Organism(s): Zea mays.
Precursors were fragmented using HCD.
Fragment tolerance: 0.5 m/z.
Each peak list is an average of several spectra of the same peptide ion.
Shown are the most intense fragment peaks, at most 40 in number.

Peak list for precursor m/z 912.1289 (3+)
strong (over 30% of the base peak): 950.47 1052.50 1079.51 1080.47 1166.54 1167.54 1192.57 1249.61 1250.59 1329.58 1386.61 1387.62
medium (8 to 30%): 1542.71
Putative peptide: RPAHLFLDELGVGYDEAEDYVVVK (90%)
PTMs: none; Calculated mass: 2733.3650 Da; Share of listed intensity explained: 89%; Protein: Thiamine thiazole synthase 2, chloroplastic (THI1-2, Q41739)
Annotation:
1386.61,y12
1079.51,b9
1249.61,b11
950.47,b8 or y17^2
1166.54,y10
1387.62,y12 13C
1250.59,b11 13C
1167.54,y10 13C
1192.57,b10
1329.58,y11
1542.71,y14